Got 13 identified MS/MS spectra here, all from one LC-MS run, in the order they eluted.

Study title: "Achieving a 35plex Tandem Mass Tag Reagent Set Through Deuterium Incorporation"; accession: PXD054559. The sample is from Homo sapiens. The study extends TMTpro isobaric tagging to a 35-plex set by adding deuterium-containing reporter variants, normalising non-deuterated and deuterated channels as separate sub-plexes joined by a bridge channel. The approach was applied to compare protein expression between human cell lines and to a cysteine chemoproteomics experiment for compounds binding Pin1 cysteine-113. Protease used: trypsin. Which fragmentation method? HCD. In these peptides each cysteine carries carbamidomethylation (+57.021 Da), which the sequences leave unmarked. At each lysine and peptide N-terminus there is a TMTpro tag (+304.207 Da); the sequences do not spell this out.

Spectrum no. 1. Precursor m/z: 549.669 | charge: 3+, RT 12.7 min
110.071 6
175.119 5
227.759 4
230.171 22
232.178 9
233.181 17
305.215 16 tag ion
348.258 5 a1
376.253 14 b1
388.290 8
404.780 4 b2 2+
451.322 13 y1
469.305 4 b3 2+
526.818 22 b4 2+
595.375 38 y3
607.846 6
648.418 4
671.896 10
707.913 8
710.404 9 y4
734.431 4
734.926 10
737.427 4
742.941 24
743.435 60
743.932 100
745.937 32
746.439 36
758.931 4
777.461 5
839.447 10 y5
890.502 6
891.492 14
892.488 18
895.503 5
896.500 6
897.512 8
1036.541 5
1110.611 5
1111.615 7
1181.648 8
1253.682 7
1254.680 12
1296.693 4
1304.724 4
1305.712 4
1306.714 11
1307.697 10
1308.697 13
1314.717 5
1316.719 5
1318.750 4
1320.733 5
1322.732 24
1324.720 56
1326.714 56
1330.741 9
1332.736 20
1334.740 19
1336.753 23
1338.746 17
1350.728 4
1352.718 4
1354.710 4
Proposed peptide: AKEDGSK
ID confidence: 0.90
Modifications: only the fixed ones
Share of listed intensity explained: 15%
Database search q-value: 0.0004

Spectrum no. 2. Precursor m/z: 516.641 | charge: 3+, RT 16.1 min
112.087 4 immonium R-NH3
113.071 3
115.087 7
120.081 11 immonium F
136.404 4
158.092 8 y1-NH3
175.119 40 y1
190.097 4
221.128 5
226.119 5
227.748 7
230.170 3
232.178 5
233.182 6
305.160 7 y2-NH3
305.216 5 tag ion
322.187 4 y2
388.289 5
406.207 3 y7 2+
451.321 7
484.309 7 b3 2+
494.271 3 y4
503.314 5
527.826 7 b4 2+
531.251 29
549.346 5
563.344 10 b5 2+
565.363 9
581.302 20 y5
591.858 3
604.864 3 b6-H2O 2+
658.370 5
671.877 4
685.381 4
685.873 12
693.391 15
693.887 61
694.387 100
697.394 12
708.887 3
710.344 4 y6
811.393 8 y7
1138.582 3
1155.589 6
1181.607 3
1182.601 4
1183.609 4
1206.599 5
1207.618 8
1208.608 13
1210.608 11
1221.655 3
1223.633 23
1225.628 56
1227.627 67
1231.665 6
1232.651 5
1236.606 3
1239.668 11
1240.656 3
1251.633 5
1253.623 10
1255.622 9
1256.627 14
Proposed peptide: KTESATFR
ID confidence: 0.99
Modifications: only the fixed ones
Share of listed intensity explained: 19%
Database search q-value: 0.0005

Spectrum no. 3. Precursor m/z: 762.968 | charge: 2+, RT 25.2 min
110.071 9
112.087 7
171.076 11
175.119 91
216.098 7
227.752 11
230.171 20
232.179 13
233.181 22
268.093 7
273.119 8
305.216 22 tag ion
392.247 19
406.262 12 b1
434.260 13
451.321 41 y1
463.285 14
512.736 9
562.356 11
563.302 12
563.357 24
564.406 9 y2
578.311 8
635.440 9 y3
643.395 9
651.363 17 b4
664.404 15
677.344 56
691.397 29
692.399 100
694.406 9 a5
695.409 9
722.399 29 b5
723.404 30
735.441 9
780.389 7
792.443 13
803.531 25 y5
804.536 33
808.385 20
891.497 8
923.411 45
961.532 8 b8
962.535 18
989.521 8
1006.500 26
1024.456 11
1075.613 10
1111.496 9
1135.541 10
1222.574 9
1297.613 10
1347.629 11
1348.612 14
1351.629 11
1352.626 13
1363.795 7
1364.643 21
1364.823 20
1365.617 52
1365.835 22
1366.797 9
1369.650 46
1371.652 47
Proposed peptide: TSTGAPAAIK
ID confidence: 0.90
Modifications: only the fixed ones
Share of listed intensity explained: 14%
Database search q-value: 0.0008

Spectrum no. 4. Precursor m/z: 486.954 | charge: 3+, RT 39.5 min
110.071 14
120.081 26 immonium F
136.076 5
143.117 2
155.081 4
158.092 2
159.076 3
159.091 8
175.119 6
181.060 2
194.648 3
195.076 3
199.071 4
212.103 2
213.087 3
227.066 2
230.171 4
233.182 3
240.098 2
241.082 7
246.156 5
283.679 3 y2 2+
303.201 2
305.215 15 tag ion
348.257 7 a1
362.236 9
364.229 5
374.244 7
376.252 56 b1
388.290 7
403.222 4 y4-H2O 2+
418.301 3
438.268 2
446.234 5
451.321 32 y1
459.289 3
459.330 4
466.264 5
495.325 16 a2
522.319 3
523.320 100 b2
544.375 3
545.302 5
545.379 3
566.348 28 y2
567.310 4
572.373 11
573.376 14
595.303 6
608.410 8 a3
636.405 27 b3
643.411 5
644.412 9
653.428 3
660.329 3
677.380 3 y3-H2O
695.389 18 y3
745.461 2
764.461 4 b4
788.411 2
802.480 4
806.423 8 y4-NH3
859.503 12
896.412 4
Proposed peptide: AFLQEDK
ID confidence: 0.99
Modifications: only the fixed ones
Share of listed intensity explained: 61%
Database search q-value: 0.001

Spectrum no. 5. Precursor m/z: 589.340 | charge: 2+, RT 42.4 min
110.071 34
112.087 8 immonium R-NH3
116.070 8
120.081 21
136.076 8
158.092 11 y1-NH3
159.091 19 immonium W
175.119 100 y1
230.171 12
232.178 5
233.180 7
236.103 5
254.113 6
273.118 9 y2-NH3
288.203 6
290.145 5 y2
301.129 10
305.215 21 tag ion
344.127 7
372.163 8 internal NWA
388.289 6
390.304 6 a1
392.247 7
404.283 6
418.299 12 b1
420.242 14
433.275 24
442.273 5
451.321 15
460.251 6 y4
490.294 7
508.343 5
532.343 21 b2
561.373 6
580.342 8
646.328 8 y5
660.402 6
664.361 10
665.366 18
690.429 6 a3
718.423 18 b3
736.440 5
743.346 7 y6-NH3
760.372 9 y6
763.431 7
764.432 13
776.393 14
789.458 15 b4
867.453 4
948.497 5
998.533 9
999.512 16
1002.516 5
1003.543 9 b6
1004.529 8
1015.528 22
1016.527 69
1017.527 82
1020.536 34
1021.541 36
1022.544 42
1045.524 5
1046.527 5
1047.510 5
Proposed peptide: LNWAVDR
ID confidence: 0.90
Modifications: only the fixed ones
Share of listed intensity explained: 31%
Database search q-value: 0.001

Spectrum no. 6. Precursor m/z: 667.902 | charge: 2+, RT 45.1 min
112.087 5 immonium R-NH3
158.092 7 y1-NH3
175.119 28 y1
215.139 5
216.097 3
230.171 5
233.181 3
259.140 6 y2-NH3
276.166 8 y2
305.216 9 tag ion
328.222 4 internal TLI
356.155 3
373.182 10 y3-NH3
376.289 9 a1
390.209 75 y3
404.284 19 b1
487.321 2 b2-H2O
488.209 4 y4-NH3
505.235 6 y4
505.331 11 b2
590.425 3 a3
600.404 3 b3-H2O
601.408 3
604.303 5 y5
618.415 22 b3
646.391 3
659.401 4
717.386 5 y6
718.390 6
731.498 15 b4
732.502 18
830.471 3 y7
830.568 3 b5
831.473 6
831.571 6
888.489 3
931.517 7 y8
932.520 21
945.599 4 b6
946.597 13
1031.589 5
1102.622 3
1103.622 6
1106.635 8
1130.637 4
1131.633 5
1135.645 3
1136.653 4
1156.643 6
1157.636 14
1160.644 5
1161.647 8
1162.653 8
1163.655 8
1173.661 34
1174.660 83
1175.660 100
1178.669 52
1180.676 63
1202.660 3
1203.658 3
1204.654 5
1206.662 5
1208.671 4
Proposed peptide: VTLIVDNTR
ID confidence: 0.99
Modifications: only the fixed ones
Share of listed intensity explained: 34%
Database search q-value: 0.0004

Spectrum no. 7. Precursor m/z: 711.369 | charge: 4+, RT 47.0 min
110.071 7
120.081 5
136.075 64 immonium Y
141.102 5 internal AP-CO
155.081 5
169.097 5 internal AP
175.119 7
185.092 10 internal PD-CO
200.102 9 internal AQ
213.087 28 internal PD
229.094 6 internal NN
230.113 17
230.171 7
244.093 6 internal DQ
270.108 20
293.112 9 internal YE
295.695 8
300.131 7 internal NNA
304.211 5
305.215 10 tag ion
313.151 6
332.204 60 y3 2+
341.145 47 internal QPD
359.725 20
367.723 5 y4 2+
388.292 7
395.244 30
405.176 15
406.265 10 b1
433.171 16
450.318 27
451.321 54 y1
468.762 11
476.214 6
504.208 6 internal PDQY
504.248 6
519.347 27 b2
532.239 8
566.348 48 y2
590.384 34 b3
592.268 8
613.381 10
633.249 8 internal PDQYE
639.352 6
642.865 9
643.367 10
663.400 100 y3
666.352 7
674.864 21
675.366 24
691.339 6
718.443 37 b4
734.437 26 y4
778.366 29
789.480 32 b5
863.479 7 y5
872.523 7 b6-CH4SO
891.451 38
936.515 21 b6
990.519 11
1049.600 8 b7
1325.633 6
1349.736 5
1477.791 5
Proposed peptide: TLAQAM[+15.9949]LNNAQPDQYEAPDK
ID confidence: 0.99
Modifications: oxidation on M6
Share of listed intensity explained: 62%
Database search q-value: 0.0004

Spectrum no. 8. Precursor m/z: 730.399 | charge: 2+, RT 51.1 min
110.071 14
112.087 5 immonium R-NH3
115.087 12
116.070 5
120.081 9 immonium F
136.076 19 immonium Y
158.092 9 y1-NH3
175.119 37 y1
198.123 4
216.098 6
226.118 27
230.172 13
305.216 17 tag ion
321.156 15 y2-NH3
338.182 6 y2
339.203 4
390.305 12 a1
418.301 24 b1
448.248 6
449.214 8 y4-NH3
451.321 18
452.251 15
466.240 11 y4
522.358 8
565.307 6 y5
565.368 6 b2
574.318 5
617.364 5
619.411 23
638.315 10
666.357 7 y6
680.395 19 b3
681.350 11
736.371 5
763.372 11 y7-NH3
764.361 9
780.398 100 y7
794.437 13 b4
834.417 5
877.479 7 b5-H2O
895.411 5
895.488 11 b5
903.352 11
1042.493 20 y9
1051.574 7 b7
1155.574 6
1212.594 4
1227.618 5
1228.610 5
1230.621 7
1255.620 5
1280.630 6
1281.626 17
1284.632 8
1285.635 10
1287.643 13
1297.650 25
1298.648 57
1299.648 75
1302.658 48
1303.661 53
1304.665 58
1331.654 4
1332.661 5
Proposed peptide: LFDNTVGAYR
ID confidence: 0.99
Modifications: only the fixed ones
Share of listed intensity explained: 38%
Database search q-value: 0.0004

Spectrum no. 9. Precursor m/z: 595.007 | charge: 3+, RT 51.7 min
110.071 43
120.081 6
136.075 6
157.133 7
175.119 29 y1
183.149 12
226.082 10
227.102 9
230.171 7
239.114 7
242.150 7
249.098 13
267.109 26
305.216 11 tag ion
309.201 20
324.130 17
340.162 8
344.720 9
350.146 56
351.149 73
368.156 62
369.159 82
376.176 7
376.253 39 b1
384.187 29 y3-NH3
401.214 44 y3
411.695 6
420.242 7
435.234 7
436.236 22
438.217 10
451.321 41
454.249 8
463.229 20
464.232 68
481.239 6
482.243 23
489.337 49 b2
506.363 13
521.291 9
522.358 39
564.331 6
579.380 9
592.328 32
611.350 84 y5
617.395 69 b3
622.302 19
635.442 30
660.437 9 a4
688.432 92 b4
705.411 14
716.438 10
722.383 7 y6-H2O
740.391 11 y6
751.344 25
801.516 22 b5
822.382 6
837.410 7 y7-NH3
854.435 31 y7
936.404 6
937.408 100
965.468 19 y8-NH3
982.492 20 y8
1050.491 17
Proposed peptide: ALQALQNEPIPER
ID confidence: 0.99
Modifications: only the fixed ones
Share of listed intensity explained: 35%
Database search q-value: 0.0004

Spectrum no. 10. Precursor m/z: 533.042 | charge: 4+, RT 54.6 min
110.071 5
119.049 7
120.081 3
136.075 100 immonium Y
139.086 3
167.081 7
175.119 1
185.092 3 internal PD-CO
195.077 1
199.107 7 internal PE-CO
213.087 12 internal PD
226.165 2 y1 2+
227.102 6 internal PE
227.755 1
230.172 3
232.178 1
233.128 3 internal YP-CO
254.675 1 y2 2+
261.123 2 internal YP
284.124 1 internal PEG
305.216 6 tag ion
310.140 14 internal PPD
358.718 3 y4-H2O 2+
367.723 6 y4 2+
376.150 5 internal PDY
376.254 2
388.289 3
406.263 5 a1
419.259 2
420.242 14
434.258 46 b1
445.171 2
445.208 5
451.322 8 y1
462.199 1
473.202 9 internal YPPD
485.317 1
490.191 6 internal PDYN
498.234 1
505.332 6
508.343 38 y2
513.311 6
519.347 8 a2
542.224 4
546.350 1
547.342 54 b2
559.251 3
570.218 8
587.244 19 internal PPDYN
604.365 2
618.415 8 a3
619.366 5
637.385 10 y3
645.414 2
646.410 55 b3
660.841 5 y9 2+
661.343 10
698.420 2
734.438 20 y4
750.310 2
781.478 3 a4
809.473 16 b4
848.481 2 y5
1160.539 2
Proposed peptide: ELVYPPDYNPEGK
ID confidence: 0.99
Modifications: only the fixed ones
Share of listed intensity explained: 80%
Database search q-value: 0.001

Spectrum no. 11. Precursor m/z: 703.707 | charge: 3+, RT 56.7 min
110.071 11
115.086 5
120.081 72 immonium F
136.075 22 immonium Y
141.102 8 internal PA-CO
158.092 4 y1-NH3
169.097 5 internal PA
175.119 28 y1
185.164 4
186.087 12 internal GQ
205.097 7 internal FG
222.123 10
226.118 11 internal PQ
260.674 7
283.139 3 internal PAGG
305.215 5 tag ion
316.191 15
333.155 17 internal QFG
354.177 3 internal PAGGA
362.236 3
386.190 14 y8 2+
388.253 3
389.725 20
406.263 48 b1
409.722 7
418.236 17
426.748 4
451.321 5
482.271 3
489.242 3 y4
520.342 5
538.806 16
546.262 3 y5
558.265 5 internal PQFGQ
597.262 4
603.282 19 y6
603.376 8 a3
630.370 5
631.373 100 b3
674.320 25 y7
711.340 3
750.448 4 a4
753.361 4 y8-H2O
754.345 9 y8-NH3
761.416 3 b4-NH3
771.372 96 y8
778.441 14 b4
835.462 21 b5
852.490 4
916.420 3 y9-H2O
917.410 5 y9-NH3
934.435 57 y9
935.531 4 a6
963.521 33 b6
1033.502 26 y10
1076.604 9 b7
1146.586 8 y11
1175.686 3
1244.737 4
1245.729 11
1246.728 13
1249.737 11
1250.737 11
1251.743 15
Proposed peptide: TPQFGQLVYPAGGAQDR
ID confidence: 0.99
Modifications: only the fixed ones
Share of listed intensity explained: 77%
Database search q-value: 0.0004

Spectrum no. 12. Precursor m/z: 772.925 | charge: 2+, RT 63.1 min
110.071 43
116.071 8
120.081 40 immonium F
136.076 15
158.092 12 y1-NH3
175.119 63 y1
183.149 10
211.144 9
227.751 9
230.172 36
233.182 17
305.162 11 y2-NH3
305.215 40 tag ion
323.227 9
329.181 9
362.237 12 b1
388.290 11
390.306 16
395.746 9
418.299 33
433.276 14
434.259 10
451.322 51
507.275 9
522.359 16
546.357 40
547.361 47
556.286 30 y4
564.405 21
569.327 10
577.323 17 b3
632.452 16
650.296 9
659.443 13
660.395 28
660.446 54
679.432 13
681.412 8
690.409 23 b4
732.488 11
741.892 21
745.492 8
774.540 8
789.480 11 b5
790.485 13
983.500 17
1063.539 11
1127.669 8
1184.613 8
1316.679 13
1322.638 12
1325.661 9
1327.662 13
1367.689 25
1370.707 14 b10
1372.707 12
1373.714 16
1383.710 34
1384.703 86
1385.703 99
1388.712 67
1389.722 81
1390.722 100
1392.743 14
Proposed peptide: GSQLVAESFFR
ID confidence: 0.99
Modifications: only the fixed ones
Share of listed intensity explained: 18%
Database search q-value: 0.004

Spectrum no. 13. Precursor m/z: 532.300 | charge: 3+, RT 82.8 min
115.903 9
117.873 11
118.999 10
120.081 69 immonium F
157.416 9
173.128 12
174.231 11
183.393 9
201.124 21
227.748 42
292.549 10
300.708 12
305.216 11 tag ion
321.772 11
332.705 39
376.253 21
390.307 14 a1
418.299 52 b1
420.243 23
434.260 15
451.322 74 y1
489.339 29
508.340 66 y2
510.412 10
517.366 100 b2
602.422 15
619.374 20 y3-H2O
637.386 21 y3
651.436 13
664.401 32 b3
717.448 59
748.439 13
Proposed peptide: LVM[+15.9949]M[+15.9949]FEGK
ID confidence: 0.99
Modifications: oxidation on M3 and oxidation on M4
Share of listed intensity explained: 53%
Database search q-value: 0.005